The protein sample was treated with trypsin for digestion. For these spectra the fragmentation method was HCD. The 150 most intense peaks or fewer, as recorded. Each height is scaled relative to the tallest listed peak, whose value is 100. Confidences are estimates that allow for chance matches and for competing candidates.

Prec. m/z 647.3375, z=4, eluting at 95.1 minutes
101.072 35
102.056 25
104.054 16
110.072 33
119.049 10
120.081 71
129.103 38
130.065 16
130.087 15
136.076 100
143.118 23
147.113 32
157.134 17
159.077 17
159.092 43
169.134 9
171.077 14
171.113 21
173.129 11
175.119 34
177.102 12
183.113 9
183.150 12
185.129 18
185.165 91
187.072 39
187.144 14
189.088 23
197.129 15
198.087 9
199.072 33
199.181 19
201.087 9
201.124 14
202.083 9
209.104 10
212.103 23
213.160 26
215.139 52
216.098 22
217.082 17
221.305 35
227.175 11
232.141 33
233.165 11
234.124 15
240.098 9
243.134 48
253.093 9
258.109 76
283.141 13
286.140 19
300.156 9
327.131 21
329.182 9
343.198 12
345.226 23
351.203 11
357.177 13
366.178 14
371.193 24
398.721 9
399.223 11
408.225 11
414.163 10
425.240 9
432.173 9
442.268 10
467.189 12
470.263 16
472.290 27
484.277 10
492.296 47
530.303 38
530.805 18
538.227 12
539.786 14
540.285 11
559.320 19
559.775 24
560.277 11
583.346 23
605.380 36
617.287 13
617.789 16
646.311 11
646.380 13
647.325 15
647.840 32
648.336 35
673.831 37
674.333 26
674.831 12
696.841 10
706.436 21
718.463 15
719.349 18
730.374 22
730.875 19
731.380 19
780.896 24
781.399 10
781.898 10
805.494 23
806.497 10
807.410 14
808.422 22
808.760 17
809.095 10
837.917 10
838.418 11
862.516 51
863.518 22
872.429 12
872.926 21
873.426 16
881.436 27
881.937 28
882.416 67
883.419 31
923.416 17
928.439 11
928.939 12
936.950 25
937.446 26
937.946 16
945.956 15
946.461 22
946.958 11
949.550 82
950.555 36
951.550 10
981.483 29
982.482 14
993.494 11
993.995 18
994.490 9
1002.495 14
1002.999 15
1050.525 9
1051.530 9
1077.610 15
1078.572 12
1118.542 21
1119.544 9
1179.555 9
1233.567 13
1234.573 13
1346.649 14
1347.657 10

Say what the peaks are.
y1 = 175.12, y4 = 472.29, y5 = 559.32, y6 = 719.35, y7 = 882.42, y8 = 981.48, y9 = 1118.54, y9++ = 559.78, y10 = 1233.57, y10++ = 617.29, y11 = 1346.65, y11++ = 673.83, y12++ = 730.37, y13++ = 780.90, y14++ = 837.92, y15++ = 881.44, y16++ = 945.96, y17++ = 1002.50, b2 = 213.16, b4 = 399.22, b5 = 470.26, b6 = 583.35, y15-H2O++ = 872.43, y15-NH3++ = 872.93, y16-H2O++ = 936.95, y17-H2O++ = 993.49, y17-NH3++ = 994.00, y18-NH3++ = 1050.53, a2 = 185.17, a5 = 442.27, internal GEA-H2O = 240.10, internal GEA = 258.11, internal VGE = 286.14, internal NTI = 329.18, internal VGEA = 357.18, internal IDH = 366.18, internal GEAL = 371.19, internal ESNT = 432.17, immonium E = 102.06, immonium H = 110.07, immonium Y = 136.08, y9++ iso1 = 560.28, y10++ iso1 = 617.79, y11++ iso1 = 674.33, y11++ iso2 = 674.83, y12++ iso1 = 730.88, y12++ iso2 = 731.38, y13++ iso1 = 781.40, y13++ iso2 = 781.90, y14++ iso1 = 838.42, y15-NH3++ iso1 = 873.43, y15++ iso1 = 881.94, y7 iso1 = 883.42, y16-H2O++ iso1 = 937.45, y16-H2O++ iso2 = 937.95, y16++ iso1 = 946.46, y16++ iso2 = 946.96, y8 iso1 = 982.48, y17-NH3++ iso1 = 994.49, y17++ iso1 = 1003.00, y9 iso1 = 1119.54, y10 iso1 = 1234.57, y11 iso1 = 1347.66

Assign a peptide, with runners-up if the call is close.
LVGEALLESNTIIDHVYC[+57.0215]SPSLR
Confidence in the match: very high, 99%

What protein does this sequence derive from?
Ubiquitin-associated and SH3 domain-containing protein B (UBASH3B, Q8TF42), residues 451 to 473.

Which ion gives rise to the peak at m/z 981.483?
m/z 981.483 is due to y8, that is, the last 8 residues (VYCSPSLR), charge 1+.

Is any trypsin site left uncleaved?
It has none.